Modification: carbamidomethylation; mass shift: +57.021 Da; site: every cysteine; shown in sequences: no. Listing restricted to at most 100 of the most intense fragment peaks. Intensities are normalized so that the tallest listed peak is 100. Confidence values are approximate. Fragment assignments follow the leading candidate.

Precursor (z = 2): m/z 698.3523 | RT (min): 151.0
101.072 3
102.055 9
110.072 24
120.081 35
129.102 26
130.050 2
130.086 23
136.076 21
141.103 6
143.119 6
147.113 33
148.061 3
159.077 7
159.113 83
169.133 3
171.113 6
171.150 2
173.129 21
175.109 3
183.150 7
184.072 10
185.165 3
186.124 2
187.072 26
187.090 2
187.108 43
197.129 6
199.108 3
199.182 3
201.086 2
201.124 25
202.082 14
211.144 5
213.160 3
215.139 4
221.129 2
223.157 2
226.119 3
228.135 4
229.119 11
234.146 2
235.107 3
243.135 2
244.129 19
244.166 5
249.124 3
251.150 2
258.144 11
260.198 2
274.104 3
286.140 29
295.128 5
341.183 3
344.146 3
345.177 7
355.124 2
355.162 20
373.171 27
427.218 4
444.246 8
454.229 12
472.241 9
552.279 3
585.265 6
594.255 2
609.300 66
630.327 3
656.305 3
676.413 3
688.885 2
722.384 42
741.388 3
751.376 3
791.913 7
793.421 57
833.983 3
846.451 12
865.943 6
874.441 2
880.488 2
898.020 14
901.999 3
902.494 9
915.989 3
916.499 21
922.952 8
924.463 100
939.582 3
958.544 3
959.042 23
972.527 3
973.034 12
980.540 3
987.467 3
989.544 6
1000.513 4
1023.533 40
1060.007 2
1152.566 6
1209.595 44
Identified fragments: 148.061 y1 +E, 295.128 y2 +F, 552.279 y4 +RT, 609.300 y5 +G, 722.384 y6 +I, 793.421 y7 +A, 924.463 y8 +M, 1023.533 y9 +V, 1152.566 y10 +E, 1209.595 y11 +G, 187.108 b2 +SV, 244.129 b3 +G, 373.171 b4 +E, 472.241 b5 +V, 130.050 y1-18, 226.119 b3-18, 355.162 b4-18, 454.229 b5-18, 585.265 b6-18, 656.305 b7-18, 159.113 a2, 345.177 a4, 444.246 a5, 143.119 internal-IG-28, 159.077 internal-GE-28, 171.113 internal-IG, 187.072 internal-GE, 201.124 internal-EV-28, 221.129 internal-TF-28, 229.119 internal-EV, 249.124 internal-TF, 286.140 internal-VGE, 102.055 Imm-E, 120.081 Imm-F
Rank 1: SVGEVMAIGRTFE (confidence 0.99)
PTMs: none
Calculated mass: 1394.6864 Da
Intensity explained: 63%
Source protein: Carbamoyl-phosphate synthase [ammonia], mitochondrial (CPS1, P31327)
Protein positions: 794-806
Species: Homo sapiens
Precursor neutral mass: 1394.690 Da

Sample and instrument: Sample species: Homo sapiens. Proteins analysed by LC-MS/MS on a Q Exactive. MS/MS fragmentation: HCD.